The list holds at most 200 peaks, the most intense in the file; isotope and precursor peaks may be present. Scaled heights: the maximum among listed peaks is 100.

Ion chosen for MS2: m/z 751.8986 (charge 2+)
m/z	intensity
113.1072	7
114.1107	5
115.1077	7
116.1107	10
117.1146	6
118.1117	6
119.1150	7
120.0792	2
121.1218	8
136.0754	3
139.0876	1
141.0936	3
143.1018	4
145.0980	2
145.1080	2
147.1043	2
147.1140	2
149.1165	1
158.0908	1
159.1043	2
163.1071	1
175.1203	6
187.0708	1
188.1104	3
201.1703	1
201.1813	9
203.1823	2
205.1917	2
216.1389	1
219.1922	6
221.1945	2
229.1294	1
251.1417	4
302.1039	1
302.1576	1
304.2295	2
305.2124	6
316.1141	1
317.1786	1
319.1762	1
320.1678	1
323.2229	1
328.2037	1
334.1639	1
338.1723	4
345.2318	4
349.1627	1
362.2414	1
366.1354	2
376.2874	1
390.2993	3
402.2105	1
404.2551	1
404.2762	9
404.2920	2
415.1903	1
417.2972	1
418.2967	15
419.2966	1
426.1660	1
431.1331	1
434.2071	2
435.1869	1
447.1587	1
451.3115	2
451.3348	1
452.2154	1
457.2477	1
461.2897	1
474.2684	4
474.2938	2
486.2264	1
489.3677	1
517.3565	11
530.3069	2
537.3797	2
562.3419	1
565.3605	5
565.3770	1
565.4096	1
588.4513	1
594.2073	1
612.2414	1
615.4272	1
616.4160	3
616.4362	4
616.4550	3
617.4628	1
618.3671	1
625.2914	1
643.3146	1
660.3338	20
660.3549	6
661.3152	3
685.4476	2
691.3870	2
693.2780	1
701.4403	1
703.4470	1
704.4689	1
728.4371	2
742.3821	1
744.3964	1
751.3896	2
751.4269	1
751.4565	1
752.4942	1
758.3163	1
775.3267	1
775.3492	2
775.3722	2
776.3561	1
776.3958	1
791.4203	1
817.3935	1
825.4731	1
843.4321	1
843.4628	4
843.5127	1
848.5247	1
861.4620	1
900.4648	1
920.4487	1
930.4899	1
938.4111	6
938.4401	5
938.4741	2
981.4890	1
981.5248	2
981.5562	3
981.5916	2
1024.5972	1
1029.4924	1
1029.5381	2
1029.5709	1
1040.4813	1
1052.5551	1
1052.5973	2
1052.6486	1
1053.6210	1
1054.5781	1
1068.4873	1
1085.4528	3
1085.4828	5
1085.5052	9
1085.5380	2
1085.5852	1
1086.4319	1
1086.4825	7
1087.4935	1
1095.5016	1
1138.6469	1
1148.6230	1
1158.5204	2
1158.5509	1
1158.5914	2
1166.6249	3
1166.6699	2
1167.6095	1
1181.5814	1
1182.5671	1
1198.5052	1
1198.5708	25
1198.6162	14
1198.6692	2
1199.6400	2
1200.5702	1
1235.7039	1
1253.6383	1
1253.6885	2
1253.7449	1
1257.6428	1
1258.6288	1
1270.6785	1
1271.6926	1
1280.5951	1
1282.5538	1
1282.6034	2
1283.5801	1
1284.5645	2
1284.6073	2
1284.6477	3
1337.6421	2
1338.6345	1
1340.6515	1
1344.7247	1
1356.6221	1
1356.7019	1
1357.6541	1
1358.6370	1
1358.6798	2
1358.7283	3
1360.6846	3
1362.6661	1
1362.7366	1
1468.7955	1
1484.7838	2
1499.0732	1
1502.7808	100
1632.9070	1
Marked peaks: 113.11 tag reporter | 114.11 tag reporter | 115.11 tag reporter | 116.11 tag reporter | 117.11 tag reporter | 118.11 tag reporter | 119.12 tag reporter | 121.12 tag reporter | 136.08 immonium Y | 158.09 y1-NH3 | 175.12 y1 | 229.13 y2-NH3 | 302.16 y5++ | 305.21 tag ion | 328.20 y3-NH3 | 345.23 y3 | 390.30 a1 | 418.30 b1 | 419.30 b1 iso1 | 457.25 y4-NH3 | 474.27 y4 | 537.38 a2 | 565.36 b2 | 643.31 y6-NH3 | 660.33 y6 | 728.44 b3 | 775.35 y7 | 776.36 y7 iso1 | 843.46 b4 | 900.46 b5 | 938.41 y8 | 1029.54 b6 | 1085.48 y9 | 1158.55 b7 | 1257.64 b8 | 1502.78 parent
Best candidate: [iTRAQ8plex]-LFYDGEEVAR
Conf.: 99%
Modifications: an iTRAQ 8-plex tag on the N-terminus; Molecular formula: C61[13C]7H103N16[15N]O21; Precursor mass error: +7.1 ppm; Bond coverage: 9 of 9; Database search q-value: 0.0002; Source protein: Thioredoxin domain-containing protein (Ahy_A03g016840, A0A445E4G3); Protein's organism: Arachis hypogaea; Neutral mass: 1501.783 Da

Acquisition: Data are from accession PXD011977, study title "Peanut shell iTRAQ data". Taxonomy: Arachis hypogaea. Sample conditions: run type: fraction series; material: shell; extract: high-pH reversed-phase peptide fraction; itraq channels: mixed treatment conditions. Protease: trypsin. Tandem mass spectra were obtained on TripleTOF 5600.